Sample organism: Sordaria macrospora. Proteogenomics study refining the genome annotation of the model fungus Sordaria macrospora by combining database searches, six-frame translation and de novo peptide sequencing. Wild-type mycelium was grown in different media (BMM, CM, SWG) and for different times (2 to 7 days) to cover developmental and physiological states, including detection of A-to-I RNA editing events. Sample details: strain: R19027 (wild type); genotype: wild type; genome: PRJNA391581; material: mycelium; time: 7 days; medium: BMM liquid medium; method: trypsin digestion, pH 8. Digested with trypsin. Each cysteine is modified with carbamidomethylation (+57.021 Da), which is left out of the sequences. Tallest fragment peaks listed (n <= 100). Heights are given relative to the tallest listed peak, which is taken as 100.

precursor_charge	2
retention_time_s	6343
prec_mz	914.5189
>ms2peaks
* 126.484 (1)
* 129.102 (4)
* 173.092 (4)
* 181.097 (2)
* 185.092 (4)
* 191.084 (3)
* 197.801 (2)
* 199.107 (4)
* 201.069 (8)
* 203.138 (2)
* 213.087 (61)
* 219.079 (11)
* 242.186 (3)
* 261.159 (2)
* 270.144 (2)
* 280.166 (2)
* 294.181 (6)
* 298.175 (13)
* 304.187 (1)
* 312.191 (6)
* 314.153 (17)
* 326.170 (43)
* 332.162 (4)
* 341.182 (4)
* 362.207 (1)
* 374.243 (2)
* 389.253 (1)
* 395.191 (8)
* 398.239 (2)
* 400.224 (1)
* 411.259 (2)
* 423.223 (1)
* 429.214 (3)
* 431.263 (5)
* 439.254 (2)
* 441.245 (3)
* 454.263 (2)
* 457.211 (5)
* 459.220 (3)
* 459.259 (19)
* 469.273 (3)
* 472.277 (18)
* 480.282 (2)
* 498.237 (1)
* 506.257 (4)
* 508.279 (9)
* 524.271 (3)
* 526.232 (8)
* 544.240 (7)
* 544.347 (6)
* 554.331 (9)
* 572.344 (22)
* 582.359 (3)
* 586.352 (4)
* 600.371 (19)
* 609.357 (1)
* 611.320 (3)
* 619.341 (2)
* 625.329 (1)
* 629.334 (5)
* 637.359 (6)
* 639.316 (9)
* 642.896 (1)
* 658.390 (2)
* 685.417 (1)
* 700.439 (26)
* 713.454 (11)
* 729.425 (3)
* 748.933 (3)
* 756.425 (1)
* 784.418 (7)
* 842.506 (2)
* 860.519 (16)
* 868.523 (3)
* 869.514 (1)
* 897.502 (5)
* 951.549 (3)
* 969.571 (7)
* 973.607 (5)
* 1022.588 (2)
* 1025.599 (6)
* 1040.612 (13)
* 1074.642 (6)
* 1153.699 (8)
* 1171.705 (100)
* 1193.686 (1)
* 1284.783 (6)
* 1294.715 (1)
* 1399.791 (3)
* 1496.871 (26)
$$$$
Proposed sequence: MSIPDIPTLFLKPATAL
P(correct): 99%
PTMs: none
Monoisotopic mass: 1827.0216 Da
Precursor mass error: +0.9 ppm
Backbone bonds with an ion: 13 of 16
Protein's organism: Sordaria macrospora
Stretches of unproven order: M1-S2, P13-A14, A16-L17
Matched peaks: 1171.705 (y11) | 213.087 (internal PD) | 326.170 (internal IPD) | 700.439 (internal PTLFLK) | 1496.871 (y14) | 572.344 (internal PTLFL) | 459.259 (internal PTLF) | 600.371 (y6) | 472.277 (y5) | 314.153 (b3-18) | 860.519 (y8) | 298.175 (internal SIP) | 219.079 (b2) | 713.454 (y7) | 639.316 (b6-18) | 201.069 (b2-18) | 1153.699 (y11-18) | 526.232 (b5-18) | 544.240 (b5) | 294.181 (internal IPT-18) | 312.191 (internal IPT) | 1074.642 (y10) | 1284.783 (y12) | 973.607 (y9) | 332.162 (b3) | 341.182 (internal PATA) | 173.092 (internal AT) | 586.352 (y11(2+)) | 199.107 (internal PT) | 185.092 (internal PD-28) | 524.271 (internal PDIPT) | 429.214 (b4) | 582.359 (y6-18) | 242.186 (internal LK) | 191.084 (a2) | 748.933 (y14(2+)) | 181.097 (internal PT-18) | 439.254 (internal IPDI) | 280.166 (internal SIP-18) | 398.239 (internal KPAT) | 374.243 (internal LFL) | 454.263 (y5-18) | 203.138 (y2) | 261.159 (internal LF) | 270.144 (internal PAT) | 842.506 (y8-18) | 642.896 (y12(2+)) | 389.253 (internal FLK) | 423.223 (internal PDIP) | 304.187 (y3) | 362.207 (internal TLF)